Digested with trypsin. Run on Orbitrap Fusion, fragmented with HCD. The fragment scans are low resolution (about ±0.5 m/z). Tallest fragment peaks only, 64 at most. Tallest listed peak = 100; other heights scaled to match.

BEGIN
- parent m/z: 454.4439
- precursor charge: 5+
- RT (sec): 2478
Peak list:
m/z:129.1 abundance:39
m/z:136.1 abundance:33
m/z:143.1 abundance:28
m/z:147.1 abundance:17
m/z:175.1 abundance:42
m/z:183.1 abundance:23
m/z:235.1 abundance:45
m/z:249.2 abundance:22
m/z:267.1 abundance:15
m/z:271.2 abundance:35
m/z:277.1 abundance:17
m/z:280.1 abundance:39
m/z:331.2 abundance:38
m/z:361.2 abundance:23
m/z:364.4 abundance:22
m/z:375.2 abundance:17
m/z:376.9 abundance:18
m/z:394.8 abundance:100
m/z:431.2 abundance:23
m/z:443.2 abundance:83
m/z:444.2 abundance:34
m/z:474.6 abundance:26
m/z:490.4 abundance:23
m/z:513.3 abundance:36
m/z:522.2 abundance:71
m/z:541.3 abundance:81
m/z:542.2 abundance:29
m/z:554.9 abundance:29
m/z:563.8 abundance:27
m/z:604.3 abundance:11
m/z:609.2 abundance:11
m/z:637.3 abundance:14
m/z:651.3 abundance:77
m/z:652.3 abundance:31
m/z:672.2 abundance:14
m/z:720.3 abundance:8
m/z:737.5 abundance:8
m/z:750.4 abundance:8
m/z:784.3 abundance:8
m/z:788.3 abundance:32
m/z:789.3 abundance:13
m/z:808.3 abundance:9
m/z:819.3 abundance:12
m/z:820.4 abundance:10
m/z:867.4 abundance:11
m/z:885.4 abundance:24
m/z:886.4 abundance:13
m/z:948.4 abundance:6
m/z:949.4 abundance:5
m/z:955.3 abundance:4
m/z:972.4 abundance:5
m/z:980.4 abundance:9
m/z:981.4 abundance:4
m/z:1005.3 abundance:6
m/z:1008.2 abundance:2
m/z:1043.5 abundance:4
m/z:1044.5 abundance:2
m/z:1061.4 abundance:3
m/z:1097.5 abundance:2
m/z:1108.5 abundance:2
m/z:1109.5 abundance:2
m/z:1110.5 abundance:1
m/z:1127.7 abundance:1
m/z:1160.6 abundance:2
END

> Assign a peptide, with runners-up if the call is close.
KLDLHRDFTVASPHEFVTR
Conf.: very strong, 99%
Lower-ranked matches: none found

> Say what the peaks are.
- 394.8: y6++
- 443.2: y7++
- 651.3: y5+
- 522.2: y4+
- 175.1: y1+
- 513.3: b8++
- 788.3: y6+
- 652.3: y5+ isotope
- 554.9: b9-H2O++ or y14+++
- 563.8: b9++
- 885.4: y7+
- 375.2: y3+
- 789.3: y6+ isotope
- 886.4: y7+ isotope
- 604.3: b10-H2O++
- 867.4: y7-H2O+
- 972.4: y8+
- 1043.5: y9+
- 1061.4: y18-H2O++
- 1044.5: y9+ isotope
- 1108.5: b9-H2O+

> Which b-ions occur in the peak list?
b8 and b9.

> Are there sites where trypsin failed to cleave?
2: after K1 and R6.

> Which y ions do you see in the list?
y1, y3, y4, y5, y6, y7, y8 and y9.